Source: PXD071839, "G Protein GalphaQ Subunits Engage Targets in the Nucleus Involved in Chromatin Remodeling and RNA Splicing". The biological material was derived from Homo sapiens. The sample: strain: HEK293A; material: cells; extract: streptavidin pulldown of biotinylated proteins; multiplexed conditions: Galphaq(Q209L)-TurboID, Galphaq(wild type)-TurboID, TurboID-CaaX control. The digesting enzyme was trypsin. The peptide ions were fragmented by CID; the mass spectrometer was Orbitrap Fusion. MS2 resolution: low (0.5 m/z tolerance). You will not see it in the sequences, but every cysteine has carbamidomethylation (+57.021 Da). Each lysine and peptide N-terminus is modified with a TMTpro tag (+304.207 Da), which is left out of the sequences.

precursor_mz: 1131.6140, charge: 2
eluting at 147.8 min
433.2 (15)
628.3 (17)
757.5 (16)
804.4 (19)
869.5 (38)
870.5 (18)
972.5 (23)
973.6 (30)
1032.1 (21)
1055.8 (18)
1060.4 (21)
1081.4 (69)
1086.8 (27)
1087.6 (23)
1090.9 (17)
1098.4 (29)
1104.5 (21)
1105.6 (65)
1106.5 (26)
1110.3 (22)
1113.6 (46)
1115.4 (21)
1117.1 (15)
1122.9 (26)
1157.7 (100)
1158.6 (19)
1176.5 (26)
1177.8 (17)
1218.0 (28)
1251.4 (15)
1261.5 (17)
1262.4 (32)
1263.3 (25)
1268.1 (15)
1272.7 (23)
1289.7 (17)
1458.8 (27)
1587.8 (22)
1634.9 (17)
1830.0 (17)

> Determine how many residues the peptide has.
17 residues.

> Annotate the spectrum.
[(1157.7, "y10"), (1105.6, "b7"), (869.5, "y7-NH3"), (973.6, "y8"), (1458.8, "y13"), (1086.8, "y9"), (1122.9, "p-H2O++"), (1106.5, "b7 iso1"), (1176.5, "b8"), (972.5, "b6-H2O"), (1272.7, "y11"), (1587.8, "y14"), (804.4, "b4"), (870.5, "y7-NH3 iso1"), (1634.9, "b12"), (1830.0, "y16"), (1289.7, "b9"), (628.3, "y5"), (757.5, "y6"), (433.2, "b1")]

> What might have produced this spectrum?
- QLEESVDALSEELVQLR (0.99)

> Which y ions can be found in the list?
y5, y6, y8, y9, y10, y11, y13, y14 and y16.

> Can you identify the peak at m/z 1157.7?
Ion: y10. m/z: 1157.7. Corresponds to the last 10 residues (ALSEELVQLR), charge 1+.

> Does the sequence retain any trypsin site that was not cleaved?
Missed cleavages: none.